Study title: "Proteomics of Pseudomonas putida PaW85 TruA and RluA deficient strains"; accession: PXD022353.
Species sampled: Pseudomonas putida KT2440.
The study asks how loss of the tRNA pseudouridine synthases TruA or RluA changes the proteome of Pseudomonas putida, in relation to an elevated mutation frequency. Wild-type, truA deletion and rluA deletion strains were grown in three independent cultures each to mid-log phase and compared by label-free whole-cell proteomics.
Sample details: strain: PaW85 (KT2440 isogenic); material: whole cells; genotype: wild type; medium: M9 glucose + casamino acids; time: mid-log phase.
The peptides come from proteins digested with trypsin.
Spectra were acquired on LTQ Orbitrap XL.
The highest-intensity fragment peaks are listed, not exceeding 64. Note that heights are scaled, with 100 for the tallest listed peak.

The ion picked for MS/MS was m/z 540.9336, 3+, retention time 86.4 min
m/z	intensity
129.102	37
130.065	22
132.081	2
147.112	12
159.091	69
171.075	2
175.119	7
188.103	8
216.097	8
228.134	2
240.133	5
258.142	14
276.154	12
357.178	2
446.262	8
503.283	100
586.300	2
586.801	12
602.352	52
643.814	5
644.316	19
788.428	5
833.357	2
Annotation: 129.102 -> y1-H2O, 147.112 -> y1, 159.091 -> immonium W, 188.103 -> a2, 216.097 -> b2, 228.134 -> internal GGI, 258.142 -> y2-H2O, 276.154 -> y2, 357.178 -> internal GGIE, 446.262 -> y4, 503.283 -> y5, 602.352 -> y6, 788.428 -> y7, 833.357 -> b8
Leading candidate: NTEKEGSSWVGGIEK, probability 99%
Modified residues: none
Elemental formula: C69H109N19O26
Theoretical neutral mass: 1619.7791 Da
Backbone bonds with an ion: 7 of 14
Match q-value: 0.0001
Source protein: Polyhydroxyalkanoate granule-associated protein GA2 (PP_5007, Q88D21)
Protein positions: 6-20
Species: Pseudomonas putida
Measured neutral mass: 1619.779 Da
Residues the ladder does not order: N1-T2, E3-S8, G12-I13